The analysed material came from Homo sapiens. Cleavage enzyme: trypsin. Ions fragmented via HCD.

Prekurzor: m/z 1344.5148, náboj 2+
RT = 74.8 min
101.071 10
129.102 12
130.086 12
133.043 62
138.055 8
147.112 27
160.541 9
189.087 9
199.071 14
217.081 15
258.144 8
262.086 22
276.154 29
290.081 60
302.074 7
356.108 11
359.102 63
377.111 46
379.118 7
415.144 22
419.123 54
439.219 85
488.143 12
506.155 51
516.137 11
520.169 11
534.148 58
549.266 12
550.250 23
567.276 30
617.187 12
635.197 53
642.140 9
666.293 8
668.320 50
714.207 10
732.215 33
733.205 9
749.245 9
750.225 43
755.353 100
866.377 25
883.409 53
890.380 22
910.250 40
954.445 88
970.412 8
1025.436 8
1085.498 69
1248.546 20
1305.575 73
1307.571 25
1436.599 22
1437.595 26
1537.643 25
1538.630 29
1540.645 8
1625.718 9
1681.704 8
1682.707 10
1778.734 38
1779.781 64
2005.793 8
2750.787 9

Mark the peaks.
101.071: Q immonium; 129.102: y1-H2O; 130.086: y1-NH3; 133.043: C(cam) immonium; 147.112: y1; 189.087: a2; 199.071: b2-H2O; 217.081: b2; 258.144: y2-H2O; 262.086: TC(cam) internal; 276.154: y2; 290.081: C(cam)E internal; 359.102: b3-H2O; 377.111: b3; 419.123: C(cam)EE internal; 439.219: y3; 488.143: b4-H2O; 506.155: b4; 520.169: TC(cam)EE internal; 534.148: C(cam)EED internal; 549.266: y4-H2O; 550.250: y4-NH3; 567.276: y4; 617.187: b5-H2O; 635.197: b5; 668.320: y5; 732.215: b6-H2O; 750.225: b6; 755.353: y6; 866.377: y7-NH3; 883.409: y7; 910.250: b7; 954.445: y8; 1085.498: y9; 1248.546: y10; 1305.575: y11; 1436.599: y12; 1437.595: y12 isotope; 1537.643: y13; 1681.704: y15; 1682.707: y15 isotope

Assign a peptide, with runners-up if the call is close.
DTC(cam)EEDC(cam)PGSTMGYMAQSTQYEK
Est. probability: 99%
Alternative assignments: n/a

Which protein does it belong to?
A-kinase anchor protein 4 (AKAP4, Q5JQC9), residues 564 to 586.

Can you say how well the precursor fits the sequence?
The calculated m/z comes out at 1344.5139, for an error of +0.7 ppm.

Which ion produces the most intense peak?
The ion y6 accounts for m/z 755.353: the last 6 residues (STQYEK), charge 1+.

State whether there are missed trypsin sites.
No, none.